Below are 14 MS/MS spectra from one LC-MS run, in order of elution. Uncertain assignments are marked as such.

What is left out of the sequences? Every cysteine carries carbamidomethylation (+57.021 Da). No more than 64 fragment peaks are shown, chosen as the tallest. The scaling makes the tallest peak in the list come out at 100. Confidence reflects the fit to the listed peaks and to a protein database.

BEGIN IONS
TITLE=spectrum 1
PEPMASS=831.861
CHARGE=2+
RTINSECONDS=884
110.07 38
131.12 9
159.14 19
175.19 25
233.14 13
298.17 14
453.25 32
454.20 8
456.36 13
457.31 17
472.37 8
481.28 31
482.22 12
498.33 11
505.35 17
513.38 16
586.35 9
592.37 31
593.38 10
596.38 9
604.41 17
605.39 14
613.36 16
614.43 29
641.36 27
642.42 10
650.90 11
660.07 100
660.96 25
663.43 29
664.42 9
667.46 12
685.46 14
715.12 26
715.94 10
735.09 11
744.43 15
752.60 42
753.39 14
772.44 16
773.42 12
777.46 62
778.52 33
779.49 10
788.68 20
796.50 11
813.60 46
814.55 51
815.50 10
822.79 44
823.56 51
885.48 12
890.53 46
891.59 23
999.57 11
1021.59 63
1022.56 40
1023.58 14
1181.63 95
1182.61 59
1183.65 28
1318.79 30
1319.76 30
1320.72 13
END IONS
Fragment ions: -
Proposed peptide: none found
Observed mass: 1661.707 Da

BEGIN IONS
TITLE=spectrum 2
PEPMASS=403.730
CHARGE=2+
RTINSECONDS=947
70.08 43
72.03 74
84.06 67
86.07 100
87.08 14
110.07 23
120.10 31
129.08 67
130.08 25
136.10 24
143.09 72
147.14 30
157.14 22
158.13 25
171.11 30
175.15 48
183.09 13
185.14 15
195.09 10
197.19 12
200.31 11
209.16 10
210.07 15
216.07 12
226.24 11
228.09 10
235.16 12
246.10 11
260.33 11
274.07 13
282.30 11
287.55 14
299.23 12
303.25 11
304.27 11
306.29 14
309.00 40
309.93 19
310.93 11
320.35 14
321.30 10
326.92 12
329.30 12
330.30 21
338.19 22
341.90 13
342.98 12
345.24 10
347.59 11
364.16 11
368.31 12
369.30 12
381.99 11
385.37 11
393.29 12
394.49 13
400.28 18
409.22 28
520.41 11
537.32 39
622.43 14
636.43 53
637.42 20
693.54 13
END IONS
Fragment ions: [(72.03, "imm. V"), (136.10, "imm. Y"), (143.09, "a(2)"), (157.14, "y(1)-H2O"), (158.13, "y(1)-NH3"), (171.11, "b(2)"), (175.15, "y(1)"), (338.19, "y(2)"), (368.31, "y(6) 2+"), (409.22, "y(3)"), (537.32, "y(4)"), (636.43, "y(5)"), (637.42, "y(5) 13C")]
Proposed peptide: AVVQAYR (95%)
Calculated monoisotopic mass: 805.4446 Da | Cleavages seen: 6 of 6 | Observed mass: 805.445 Da | Order not shown by the fragments: none

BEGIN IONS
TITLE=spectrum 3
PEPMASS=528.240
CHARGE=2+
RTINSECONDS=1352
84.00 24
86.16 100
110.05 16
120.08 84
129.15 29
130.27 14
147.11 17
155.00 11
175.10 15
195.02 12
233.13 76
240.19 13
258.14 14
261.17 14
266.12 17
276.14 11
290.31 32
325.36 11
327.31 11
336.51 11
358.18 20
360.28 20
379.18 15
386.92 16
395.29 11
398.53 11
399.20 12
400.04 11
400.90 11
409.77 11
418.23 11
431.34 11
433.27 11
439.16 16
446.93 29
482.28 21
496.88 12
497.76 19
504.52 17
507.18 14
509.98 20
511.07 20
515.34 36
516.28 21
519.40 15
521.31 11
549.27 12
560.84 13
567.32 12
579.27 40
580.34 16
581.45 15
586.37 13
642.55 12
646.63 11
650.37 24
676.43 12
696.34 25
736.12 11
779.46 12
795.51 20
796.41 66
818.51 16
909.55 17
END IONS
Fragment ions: -
Proposed peptide: no confident match
Observed mass: 1054.465 Da

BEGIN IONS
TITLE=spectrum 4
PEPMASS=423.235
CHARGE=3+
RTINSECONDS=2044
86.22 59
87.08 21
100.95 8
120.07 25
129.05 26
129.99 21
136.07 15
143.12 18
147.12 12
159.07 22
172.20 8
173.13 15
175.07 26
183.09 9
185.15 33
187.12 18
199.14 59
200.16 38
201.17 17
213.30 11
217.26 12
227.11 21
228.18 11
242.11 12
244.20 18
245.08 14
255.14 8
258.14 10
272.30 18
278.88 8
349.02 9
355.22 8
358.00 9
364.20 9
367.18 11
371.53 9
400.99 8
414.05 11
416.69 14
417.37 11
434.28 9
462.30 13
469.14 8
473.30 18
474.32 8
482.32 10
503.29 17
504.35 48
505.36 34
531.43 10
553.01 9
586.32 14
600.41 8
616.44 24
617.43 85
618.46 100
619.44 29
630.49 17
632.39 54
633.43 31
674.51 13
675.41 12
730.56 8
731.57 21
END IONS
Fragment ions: -
Proposed peptide: no peptide assigned
Observed mass: 1266.683 Da

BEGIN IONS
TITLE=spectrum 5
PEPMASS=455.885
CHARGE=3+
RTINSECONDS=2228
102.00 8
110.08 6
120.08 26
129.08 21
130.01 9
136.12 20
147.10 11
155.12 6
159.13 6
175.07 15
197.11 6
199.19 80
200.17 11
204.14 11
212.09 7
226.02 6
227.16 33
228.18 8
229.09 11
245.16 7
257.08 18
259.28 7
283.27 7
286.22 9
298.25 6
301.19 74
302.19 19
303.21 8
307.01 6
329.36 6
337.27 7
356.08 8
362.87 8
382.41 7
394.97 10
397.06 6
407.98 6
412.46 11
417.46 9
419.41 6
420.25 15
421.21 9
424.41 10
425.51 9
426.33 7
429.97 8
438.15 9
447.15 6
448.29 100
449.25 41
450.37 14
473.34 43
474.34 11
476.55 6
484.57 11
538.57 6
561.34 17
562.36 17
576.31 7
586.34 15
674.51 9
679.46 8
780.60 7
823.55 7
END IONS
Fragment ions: -
Proposed peptide: no confident match
Observed mass: 1364.633 Da

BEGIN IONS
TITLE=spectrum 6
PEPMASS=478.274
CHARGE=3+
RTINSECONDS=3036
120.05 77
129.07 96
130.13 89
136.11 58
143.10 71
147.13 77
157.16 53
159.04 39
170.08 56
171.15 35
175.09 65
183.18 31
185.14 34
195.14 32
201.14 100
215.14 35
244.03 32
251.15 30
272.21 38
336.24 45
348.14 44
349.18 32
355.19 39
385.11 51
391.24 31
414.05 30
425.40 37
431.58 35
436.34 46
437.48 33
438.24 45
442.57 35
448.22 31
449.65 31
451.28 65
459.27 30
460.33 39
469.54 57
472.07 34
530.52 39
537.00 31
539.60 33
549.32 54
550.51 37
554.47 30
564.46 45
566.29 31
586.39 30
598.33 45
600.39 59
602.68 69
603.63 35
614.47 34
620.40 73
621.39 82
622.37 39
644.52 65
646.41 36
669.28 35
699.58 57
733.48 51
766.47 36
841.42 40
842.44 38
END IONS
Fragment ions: -
Proposed peptide: no reliable match
Observed mass: 1431.800 Da

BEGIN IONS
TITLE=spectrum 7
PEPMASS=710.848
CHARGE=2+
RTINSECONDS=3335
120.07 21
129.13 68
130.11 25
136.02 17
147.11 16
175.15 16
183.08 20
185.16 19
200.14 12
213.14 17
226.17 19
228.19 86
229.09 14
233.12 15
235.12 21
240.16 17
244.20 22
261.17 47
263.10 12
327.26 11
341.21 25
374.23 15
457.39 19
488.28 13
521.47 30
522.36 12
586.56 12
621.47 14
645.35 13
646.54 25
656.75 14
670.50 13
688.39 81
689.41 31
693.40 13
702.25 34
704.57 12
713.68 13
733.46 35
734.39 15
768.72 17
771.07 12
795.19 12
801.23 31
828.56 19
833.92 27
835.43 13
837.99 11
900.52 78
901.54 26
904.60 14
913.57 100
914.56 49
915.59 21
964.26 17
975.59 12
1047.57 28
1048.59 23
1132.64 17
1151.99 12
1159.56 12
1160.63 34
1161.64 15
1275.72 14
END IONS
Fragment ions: [(120.07, "imm. F"), (129.13, "y(1)-H2O"), (147.11, "y(1)"), (213.14, "b(2)-H2O"), (244.20, "y(2)-NH3"), (261.17, "y(2)"), (374.23, "y(3)"), (521.47, "y(4)"), (522.36, "y(4) 13C"), (646.54, "y(10) 2+"), (688.39, "b(5)"), (689.41, "b(5) 13C"), (702.25, "p-H2O 2+"), (733.46, "y(6)"), (734.39, "y(6) 13C"), (900.52, "b(7)"), (901.54, "b(7) 13C"), (1047.57, "b(8)"), (1048.59, "b(8) 13C"), (1132.64, "a(9)"), (1160.63, "b(9)"), (1161.64, "b(9) 13C")]
Proposed peptide: ETRWDPDFLNK (90%)
Calculated monoisotopic mass: 1419.6783 Da | Cleavages seen: 6 of 10 | Observed mass: 1419.681 Da | Order not shown by the fragments: T2-D5, P6-D7

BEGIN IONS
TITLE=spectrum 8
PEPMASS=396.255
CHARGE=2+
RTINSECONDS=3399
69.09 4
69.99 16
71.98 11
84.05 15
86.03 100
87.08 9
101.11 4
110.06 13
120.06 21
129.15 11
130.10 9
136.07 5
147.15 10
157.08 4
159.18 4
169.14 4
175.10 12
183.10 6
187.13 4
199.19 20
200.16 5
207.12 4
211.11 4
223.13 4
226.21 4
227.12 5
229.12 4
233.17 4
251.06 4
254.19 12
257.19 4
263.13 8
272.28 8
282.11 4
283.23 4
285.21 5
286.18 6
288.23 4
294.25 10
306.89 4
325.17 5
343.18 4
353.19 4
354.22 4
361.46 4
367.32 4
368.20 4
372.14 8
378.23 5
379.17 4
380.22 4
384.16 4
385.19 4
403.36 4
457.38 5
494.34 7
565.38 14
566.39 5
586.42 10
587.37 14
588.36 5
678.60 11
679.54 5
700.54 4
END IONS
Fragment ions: [(120.06, "imm. F"), (129.15, "y(1)-H2O"), (147.15, "y(1)"), (199.19, "a(2)"), (227.12, "b(2)"), (294.25, "y(2)"), (367.32, "b(4)-H2O"), (385.19, "b(4)"), (494.34, "y(4)"), (565.38, "y(5)"), (566.39, "y(5) 13C"), (678.60, "y(6)"), (679.54, "y(6) 13C")]
Proposed peptide: ILASLFK (45%); else LLASLFK (45%)
These differ only by I and L, which have the same mass.
Observed mass: 790.495 Da

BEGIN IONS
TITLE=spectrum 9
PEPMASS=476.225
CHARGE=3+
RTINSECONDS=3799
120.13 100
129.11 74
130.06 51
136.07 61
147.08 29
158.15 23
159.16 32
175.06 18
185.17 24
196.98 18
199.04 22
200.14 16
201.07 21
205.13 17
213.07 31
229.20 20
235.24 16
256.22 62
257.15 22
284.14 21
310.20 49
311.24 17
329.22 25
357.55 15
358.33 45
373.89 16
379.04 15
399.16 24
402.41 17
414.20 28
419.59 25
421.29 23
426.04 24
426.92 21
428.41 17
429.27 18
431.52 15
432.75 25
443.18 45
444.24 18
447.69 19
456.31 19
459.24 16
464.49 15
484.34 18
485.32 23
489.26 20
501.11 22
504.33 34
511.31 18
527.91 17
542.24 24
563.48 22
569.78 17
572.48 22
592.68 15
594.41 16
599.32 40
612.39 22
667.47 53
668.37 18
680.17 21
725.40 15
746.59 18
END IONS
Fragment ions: -
Proposed peptide: no confident match
Observed mass: 1425.653 Da

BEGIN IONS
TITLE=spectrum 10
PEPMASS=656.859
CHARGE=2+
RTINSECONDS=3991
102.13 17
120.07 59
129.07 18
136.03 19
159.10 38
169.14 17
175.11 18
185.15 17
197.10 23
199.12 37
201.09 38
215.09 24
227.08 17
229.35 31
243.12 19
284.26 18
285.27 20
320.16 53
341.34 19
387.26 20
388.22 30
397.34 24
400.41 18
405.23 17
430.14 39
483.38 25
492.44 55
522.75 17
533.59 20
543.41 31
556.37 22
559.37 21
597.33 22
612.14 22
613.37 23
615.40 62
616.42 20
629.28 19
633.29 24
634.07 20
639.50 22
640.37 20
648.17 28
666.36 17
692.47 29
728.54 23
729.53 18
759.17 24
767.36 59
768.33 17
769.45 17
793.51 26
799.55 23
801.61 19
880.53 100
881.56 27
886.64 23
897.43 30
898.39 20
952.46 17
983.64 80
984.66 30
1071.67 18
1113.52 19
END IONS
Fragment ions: [(175.11, "y(1)"), (201.09, "a(2)"), (229.35, "b(2)"), (387.26, "y(3)-H2O"), (400.41, "y(7) 2+"), (405.23, "y(3)"), (492.44, "y(9) 2+"), (597.33, "y(5)-H2O"), (615.40, "y(5)"), (616.42, "y(5) 13C"), (648.17, "p-H2O 2+"), (728.54, "y(6)"), (799.55, "y(7)"), (886.64, "y(8)"), (983.64, "y(9)"), (984.66, "y(9) 13C")]
Proposed peptide: DLTPSALPLTER (98%)
Calculated monoisotopic mass: 1311.7034 Da | Cleavages seen: 8 of 11 | Observed mass: 1311.703 Da | Order not shown by the fragments: D1-L2, P8-L9, T10-E11

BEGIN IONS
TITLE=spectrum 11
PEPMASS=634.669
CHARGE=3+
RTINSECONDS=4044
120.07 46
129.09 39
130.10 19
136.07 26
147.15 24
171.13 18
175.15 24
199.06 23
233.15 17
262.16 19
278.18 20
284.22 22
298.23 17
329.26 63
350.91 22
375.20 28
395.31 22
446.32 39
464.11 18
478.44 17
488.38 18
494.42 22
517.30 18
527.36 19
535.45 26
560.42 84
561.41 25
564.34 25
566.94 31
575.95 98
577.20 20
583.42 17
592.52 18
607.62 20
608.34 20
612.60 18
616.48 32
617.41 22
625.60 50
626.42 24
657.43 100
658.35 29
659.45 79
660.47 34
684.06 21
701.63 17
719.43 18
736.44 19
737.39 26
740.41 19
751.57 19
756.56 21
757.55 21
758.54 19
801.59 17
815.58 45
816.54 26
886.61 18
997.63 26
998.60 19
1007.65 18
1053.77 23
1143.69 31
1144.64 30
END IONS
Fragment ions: -
Proposed peptide: no confident match
Observed mass: 1900.985 Da

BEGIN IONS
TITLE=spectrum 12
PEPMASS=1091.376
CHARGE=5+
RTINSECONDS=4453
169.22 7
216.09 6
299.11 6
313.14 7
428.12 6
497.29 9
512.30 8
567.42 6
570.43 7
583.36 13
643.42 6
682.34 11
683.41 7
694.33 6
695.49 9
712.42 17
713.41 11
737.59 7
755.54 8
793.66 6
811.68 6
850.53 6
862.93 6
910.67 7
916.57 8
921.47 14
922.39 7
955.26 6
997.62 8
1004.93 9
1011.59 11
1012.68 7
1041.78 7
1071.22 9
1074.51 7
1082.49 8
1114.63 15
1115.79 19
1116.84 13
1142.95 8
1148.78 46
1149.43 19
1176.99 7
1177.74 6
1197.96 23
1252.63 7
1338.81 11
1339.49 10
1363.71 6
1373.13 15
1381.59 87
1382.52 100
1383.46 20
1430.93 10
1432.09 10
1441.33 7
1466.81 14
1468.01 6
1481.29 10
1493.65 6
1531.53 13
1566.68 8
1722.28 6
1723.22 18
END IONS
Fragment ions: -
Proposed peptide: no peptide assigned
Observed mass: 5451.844 Da

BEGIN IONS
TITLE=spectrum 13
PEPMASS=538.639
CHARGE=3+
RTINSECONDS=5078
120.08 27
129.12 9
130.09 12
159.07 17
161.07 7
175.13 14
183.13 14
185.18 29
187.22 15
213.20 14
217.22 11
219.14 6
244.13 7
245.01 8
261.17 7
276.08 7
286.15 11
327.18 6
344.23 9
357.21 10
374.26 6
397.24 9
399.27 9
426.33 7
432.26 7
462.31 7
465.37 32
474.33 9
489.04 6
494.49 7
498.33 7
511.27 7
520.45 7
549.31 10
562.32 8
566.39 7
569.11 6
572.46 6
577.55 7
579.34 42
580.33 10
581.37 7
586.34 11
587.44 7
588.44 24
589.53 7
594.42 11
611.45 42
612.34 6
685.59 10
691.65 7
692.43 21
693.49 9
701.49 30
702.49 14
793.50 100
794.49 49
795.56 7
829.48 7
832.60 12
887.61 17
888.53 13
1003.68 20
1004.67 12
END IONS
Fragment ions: -
Proposed peptide: no peptide assigned
Observed mass: 1612.895 Da

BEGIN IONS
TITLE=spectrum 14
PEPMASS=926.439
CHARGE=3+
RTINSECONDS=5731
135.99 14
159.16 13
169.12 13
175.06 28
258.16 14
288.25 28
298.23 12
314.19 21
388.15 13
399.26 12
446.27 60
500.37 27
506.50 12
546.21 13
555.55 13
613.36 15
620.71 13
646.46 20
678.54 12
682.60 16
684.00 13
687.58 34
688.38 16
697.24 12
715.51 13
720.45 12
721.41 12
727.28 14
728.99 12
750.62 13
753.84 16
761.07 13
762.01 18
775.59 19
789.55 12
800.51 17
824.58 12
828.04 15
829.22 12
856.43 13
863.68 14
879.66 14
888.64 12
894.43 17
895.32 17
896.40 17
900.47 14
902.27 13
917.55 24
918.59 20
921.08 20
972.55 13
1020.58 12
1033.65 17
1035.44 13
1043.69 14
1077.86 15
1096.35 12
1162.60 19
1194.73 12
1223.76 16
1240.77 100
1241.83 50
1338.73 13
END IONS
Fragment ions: [(175.06, "b(2) or y(1)"), (446.27, "y(4)"), (646.46, "y(6)"), (720.45, "b(7)"), (775.59, "y(7)"), (888.64, "b(9)"), (1033.65, "y(9)"), (1162.60, "y(10)")]
Proposed peptide: SSVDFPSPAVSLLDAEEEEESLPSSR (85%)
Calculated monoisotopic mass: 2776.2927 Da | Cleavages seen: 7 of 25 | Observed mass: 2776.295 Da | Order not shown by the fragments: S1-S7, P8-A9, V10-E16, S21-L22, P23-R26

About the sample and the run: The specimen is from Toxoplasma gondii. The digest was prepared with trypsin. Instrument of acquisition: Orbitrap Eclipse. Low-resolution MS/MS; allow 0.5 m/z on fragment masses.